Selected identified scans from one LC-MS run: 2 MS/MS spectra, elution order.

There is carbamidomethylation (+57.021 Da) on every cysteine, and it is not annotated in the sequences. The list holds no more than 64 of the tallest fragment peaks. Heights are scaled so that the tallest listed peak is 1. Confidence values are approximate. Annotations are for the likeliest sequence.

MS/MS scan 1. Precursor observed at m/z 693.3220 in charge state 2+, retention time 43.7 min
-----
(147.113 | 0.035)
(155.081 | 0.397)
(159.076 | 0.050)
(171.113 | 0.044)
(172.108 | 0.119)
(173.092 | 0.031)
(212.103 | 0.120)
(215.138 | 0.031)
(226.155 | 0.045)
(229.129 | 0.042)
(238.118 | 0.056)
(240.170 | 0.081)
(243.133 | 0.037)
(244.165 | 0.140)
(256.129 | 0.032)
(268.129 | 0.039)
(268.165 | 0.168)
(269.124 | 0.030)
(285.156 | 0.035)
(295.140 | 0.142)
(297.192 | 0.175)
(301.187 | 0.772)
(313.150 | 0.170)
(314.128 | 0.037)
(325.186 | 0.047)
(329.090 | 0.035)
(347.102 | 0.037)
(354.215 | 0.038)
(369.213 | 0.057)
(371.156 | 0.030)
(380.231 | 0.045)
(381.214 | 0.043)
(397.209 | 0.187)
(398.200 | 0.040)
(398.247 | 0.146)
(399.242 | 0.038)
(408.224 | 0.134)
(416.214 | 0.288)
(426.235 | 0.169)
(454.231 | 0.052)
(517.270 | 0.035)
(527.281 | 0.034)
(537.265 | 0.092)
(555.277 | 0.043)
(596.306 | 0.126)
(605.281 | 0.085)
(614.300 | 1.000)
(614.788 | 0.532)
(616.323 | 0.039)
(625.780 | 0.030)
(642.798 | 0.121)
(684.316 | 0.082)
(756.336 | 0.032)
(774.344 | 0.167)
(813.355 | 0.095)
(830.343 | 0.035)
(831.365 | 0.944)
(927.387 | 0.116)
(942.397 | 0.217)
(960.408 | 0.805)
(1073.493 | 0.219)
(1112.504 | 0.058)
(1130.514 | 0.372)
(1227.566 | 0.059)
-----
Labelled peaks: y_1 +K (147.11) | y_2 +P (244.17) | y_3 +G (301.19) | y_4 +N[Deamidated] (416.21) | y_7 +CPT (774.34) | y_8 +G (831.37) | y_9 +E (960.41) | y_10 +L (1073.49) | y_11 +G (1130.51) | y_12 +P (1227.57) | y_13++ +G (642.80) | b_2 +TG (159.08) | b_3 +P (256.13) | b_4 +G (313.15) | b_5 +L (426.24) | b_6 +E (555.28) | y_2-H2O (226.16) | y_6-H2O (596.31) | y_7-H2O (756.34) | y_8-H2O (813.36) | y_9-H2O (942.40) | y_11-H2O (1112.50) | y_12-H2O++ (605.28) | b_3-H2O (238.12) | b_4-H2O (295.14) | b_5-H2O (408.22) | b_6-H2O (537.27) | a_4 (285.16) | a_6 (527.28) | parent-H2O++ (684.32) | int GP (155.08) | int GL (171.11) | int GPG (212.10) | int LE-CO (215.14) | int LE (243.13) | int PGL (268.17) | int GPGL (325.19) | int EGC-H2O (329.09) | int EGC (347.10) | int PTN[Deamidated]G (371.16) | int PGLE (397.21) | int PGLEG (454.23)
Shortlist:
  TGPGLEGCPTN[Deamidated]GPK, 99%
Elemental formula: C57H92N16O22S
Precursor mass error: +0.1 ppm
Matched intensity: 71%
Bond coverage: 11 of 13
From protein: Epidermal growth factor receptor (EGFR, P00533)
Protein's organism: Homo sapiens
Measured neutral mass: 1384.629 Da

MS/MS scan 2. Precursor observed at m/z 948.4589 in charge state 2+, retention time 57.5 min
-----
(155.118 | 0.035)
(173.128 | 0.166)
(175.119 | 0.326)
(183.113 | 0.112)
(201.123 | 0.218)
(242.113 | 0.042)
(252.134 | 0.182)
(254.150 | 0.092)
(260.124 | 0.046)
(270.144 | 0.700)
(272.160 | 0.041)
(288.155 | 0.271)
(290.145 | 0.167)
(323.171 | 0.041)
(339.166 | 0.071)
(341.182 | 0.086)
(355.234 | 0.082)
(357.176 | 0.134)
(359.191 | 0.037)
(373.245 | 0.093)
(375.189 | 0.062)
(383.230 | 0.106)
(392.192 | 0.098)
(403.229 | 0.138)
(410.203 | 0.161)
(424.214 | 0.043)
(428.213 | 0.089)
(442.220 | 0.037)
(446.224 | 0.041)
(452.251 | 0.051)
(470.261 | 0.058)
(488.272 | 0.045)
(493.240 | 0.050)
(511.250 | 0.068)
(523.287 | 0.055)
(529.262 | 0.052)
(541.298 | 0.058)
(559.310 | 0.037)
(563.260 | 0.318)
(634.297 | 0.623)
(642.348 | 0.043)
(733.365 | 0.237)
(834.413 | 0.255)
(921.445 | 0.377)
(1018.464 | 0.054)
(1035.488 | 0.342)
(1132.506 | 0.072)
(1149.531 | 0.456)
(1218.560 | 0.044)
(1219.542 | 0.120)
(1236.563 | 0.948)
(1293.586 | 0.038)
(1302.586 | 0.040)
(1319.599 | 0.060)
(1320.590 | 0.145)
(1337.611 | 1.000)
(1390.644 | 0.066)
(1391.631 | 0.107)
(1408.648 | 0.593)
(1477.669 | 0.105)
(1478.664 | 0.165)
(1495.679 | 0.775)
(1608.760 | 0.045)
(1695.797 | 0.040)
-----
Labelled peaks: y_1 +R (175.12) | y_2 +D (290.15) | y_3 +I (403.23) | y_4 +C (563.26) | y_5 +A (634.30) | y_6 +V (733.37) | y_7 +T (834.41) | y_8 +S (921.45) | y_9 +N (1035.49) | y_10 +N (1149.53) | y_11 +S (1236.56) | y_12 +T (1337.61) | y_13 +A (1408.65) | y_14 +S (1495.68) | y_15 +L (1608.76) | y_16 +S (1695.80) | b_2 +LS (201.12) | b_3 +S (288.16) | b_5 +LS (488.27) | b_6 +A (559.31) | y_9-NH3 (1018.46) | y_10-NH3 (1132.51) | y_11-H2O (1218.56) | y_11-NH3 (1219.54) | y_12-H2O (1319.60) | y_12-NH3 (1320.59) | y_13-H2O (1390.64) | y_13-NH3 (1391.63) | y_14-H2O (1477.67) | y_14-NH3 (1478.66) | b_2-H2O (183.11) | b_3-H2O (270.14) | b_4-H2O (383.23) | b_5-H2O (470.26) | b_6-H2O (541.30) | b_7-H2O (642.35) | a_2 (173.13) | int SAT-H2O (242.11) | int LSA-H2O (254.15) | int SAT (260.12) | int LSA (272.16) | int SLSA (359.19) | int SSLS (375.19)
Shortlist:
  LSSLSATSNNSTVACIDR, 99%
Elemental formula: C75H130N24O31S
Precursor mass error: -1.2 ppm
Matched intensity: 86%
Bond coverage: 16 of 17
From protein: Epidermal growth factor receptor (EGFR, P00533)
Protein's organism: Homo sapiens
Measured neutral mass: 1894.903 Da

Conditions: The sample was obtained from Homo sapiens. The sample: material: cells; genotype: wild type EGFR; extract: EGFR immunoprecipitate; method: AP-MS, Q Exactive. The fragmentation method was HCD.